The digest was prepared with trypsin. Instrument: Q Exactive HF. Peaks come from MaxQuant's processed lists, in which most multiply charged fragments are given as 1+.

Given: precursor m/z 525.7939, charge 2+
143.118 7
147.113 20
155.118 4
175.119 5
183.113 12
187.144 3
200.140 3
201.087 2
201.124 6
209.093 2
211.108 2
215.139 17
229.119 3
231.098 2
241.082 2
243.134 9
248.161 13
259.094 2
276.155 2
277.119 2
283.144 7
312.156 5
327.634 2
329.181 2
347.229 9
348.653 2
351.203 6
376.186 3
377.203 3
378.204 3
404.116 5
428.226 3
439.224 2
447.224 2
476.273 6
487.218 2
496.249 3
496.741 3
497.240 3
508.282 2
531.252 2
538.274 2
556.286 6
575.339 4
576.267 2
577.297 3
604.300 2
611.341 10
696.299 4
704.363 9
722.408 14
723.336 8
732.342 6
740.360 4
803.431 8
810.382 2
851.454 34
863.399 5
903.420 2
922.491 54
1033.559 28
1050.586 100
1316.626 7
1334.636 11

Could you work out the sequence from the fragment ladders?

The neutral mass of the precursor (m/z 525.7939, 2+) is 1049.573 Da.

y series, reading in from the C-terminus, initial value water plus a proton (19.018):
y1 147.113: +128.095 = K
y2 248.161: +101.048 = T
y3 347.229: +99.068 = V
y4 476.273: +129.044 = E
y5 575.339: +99.066 = V
y6 722.408: +147.069 = F
y7 851.454: +129.046 = E
y8 922.491: +71.037 = A
From the last y ion to the whole peptide (MH+): 128.09 = K

b fragments, read from the N-terminus, starting with one proton (1.007):
b2 200.140: +199.133 = a gap consistent with A + K
b3 329.181: +129.041 = E
b(n) 704.363: +375.182 = unidentified residues
b(n) 803.431: +99.068 = V
Going from the last b ion to the whole peptide (MH+ minus water): 229.14 = a gap consistent with K + T

The spectrum is assigned to KAEFVEVTK, calculated mass 1049.576 Da.

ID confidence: high
Ion assignments: 1050.586 [precursor]; 922.491 [y8]; 851.454 [y7]; 147.113 [y1]; 722.408 [y6]; 248.161 [y2]; 183.113 [b2-NH3]; 704.363 [b6]; 347.229 [y3]; 803.431 [b7]; 476.273 [y4]; 312.156 [b3-NH3]; 575.339 [y5]; 376.186 [int EFV]; 200.140 [b2]; 447.224 [int AEFV]; 329.181 [b3]